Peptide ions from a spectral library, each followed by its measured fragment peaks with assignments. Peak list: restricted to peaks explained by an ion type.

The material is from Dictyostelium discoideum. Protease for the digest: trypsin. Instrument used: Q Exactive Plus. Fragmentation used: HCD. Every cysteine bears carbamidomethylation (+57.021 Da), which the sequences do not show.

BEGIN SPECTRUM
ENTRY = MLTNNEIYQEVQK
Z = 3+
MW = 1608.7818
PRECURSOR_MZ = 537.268
129.103[24] [y1-H2O]
130.087[14] [y1-NH3]
136.076[73] [immonium Y]
147.113[19] [y1]
215.139[47] [int(LT)]
216.098[21] [int(TN)]
217.137[24] [a2]
243.134[43] [int(EI)]
244.093[11] [int(NE)]
245.132[12] [b2]
257.160[11] [y2-H2O]
258.145[21] [y2-NH3]
275.172[13] [y2]
292.129[21] [int(YQ)]
357.178[14] [int(NEI)]
374.240[13] [y3]
397.704[17] [y6 2+]
421.172[16] [int(YQE)]
503.282[19] [y4]
574.265[15] [b5]
614.315[14] [y5-NH3]
631.342[31] [y5]
686.280[16] [b6-NH3]
703.308[51] [b6]
794.405[100] [y6]
816.389[11] [b7]
907.488[16] [y7]
END SPECTRUM
Match confidence: 0.99

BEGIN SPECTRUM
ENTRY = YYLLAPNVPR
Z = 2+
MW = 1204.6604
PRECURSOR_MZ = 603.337
136.076[100] [immonium Y]
175.120[23] [y1]
199.180[15] [int(LL-CO)]
212.102[21] [int(PN)]
227.175[16] [int(LL)]
255.145[15] [y2-NH3]
272.171[19] [y2]
277.154[6] [int(YL)]
299.139[87] [a2]
327.134[64] [b2]
440.220[26] [b3]
553.302[11] [b4]
582.337[81] [y5]
624.338[14] [b5]
653.373[70] [y6]
766.457[60] [y7]
879.542[53] [y8]
END SPECTRUM
Match confidence: 0.99

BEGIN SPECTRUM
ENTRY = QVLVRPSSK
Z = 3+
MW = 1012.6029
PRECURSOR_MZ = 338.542
129.102[58] [y1-H2O]
130.087[36] [y1-NH3]
147.113[35] [y1]
200.139[15] [a2]
210.123[11] [b2-H2O]
234.145[5] [y2]
287.669[15] [y5 2+]
332.538[100] [prec-H2O 3+]
369.262[5] [int(LVR)]
393.746[47] [y7 2+]
418.231[10] [y4]
574.331[7] [y5]
673.403[5] [y6]
END SPECTRUM
Match confidence: 0.99

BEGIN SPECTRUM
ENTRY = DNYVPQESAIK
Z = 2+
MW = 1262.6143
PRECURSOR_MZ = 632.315
129.102[11] [y1-H2O]
136.076[44] [immonium Y]
147.113[10] [y1]
157.134[17] [int(AI-CO)]
185.129[18] [int(AI)]
202.082[8] [a2]
212.067[7] [b2-H2O]
213.051[9] [b2-NH3]
226.118[15] [int(PQ)]
230.077[72] [b2]
260.197[7] [y2]
355.161[11] [int(PQE)]
365.146[7] [a3]
393.141[51] [b3]
492.209[23] [b4]
513.230[8] [int(PQESA)]
772.420[100] [y7]
871.485[17] [y8]
END SPECTRUM
Match confidence: 0.99

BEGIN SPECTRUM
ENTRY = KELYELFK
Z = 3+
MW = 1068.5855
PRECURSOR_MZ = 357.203
129.103[37] [y1-H2O]
130.087[24] [y1-NH3]
136.076[100] [immonium Y]
147.113[36] [y1]
240.135[12] [b2-H2O]
241.117[5] [b2-NH3]
258.145[15] [b2]
276.169[6] [y2-H2O]
294.182[34] [y2]
353.219[16] [b3-H2O]
371.229[44] [b3]
407.266[35] [y3]
518.297[25] [y4-H2O]
534.294[30] [b4]
536.307[20] [y4]
663.333[10] [b5]
END SPECTRUM
Match confidence: 0.99